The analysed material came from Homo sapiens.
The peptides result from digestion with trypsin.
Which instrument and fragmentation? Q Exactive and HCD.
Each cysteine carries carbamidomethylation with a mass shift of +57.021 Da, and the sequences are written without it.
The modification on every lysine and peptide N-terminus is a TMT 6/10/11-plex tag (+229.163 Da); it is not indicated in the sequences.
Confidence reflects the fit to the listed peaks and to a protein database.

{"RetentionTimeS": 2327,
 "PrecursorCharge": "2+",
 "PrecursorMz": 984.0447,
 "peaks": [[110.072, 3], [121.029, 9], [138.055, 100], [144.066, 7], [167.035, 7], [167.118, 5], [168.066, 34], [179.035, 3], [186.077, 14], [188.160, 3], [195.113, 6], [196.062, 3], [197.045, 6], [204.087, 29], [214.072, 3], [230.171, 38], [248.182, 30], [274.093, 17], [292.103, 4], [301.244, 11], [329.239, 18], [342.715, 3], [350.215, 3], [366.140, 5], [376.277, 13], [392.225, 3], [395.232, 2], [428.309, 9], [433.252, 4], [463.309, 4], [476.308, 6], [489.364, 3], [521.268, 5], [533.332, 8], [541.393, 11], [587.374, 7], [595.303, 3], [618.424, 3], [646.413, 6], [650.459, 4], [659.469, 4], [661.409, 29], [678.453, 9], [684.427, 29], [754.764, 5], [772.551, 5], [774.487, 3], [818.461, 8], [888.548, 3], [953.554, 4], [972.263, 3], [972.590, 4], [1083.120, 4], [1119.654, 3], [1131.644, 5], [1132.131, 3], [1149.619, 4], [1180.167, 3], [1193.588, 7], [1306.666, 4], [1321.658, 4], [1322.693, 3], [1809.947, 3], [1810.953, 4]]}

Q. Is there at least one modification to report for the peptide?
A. The answer is no.

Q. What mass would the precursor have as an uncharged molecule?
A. The expression (m/z − 1.00728) × 2 evaluates to 1966.075 Da.

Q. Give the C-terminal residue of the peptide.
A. Lysine [K].

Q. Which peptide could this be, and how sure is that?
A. VFGIGDCTNLPTSK (0.99)

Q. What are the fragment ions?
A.
  230.171 intact tag
  661.409 y4
  329.239 b1
  376.277 y1
  301.244 a1
  533.332 b3
  818.461 b6
  1193.588 b9
  476.308 b2
  646.413 b4
  463.309 y2
  1306.666 b10
  1149.619 y8
  1321.658 y10
  774.487 y5
  888.548 y6

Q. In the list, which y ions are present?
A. y1, y2, y4, y5, y6, y8 and y10.

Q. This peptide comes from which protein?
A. Sulfide:quinone oxidoreductase, mitochondrial (SQOR, Q9Y6N5), residues 331 to 344.

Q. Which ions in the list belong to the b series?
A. b1, b2, b3, b4, b6, b9 and b10.